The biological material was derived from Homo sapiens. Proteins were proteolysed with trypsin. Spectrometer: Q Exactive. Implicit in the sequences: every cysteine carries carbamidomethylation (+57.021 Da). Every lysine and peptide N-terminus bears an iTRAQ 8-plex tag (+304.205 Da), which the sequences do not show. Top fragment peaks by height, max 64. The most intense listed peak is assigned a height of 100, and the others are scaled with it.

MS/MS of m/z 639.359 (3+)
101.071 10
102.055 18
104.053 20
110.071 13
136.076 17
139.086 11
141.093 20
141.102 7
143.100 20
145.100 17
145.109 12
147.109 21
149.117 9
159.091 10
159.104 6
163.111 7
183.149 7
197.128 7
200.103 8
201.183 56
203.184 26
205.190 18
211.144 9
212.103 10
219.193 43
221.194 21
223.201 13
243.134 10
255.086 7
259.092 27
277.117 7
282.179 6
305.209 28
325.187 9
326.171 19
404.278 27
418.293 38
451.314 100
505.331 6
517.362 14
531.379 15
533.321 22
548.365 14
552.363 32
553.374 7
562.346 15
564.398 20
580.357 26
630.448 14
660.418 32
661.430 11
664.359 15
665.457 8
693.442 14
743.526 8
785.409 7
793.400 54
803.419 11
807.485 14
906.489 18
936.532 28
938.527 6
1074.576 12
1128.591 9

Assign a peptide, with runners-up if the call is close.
{"VEMEIVSMLEK": 0.99}

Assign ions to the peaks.
- 451.314: y1
- 580.357: y2
- 693.442: y3
- 404.278: b1
- 533.321: b2
- 664.359: b3
- 793.400: b4
- 906.489: b5
- 562.346: y2-H2O
- 1074.576: b7-H2O
- 505.331: a2
- 102.055: imm. E
- 104.053: imm. M
- 305.209: whole tag

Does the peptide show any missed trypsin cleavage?
No missed cleavages.

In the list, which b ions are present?
b1, b2, b3, b4 and b5.